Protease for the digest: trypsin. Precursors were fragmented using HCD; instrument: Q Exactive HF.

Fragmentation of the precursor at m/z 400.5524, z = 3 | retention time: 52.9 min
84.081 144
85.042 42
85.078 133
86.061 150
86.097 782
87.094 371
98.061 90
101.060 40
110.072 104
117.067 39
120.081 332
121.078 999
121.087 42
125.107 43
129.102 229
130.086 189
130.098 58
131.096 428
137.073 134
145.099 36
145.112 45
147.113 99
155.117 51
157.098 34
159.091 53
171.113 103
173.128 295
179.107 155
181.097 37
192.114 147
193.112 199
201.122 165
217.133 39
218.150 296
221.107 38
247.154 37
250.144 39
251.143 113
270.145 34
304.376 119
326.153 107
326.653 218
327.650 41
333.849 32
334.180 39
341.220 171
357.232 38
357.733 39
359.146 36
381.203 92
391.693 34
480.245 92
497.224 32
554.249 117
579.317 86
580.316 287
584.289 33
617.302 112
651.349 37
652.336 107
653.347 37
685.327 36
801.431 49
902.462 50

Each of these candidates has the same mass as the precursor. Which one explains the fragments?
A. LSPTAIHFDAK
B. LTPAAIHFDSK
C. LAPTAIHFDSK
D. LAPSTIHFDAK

Selected: A, LSPTAIHFDAK.

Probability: 99%
Peak identities: 147.113: y1, 218.150: y2, 480.245: y4, 617.302: y5, 801.431: y7, 902.462: y8, 333.849: y9+++, 201.122: b2, 129.102: y1-H2O, 130.086: y1-NH3, 173.128: a2, 270.145: int PTA, 84.081: immonium K-NH3, 86.097: immonium L/I, 110.072: immonium H, 120.081: immonium F, 334.180: y9+++ 13C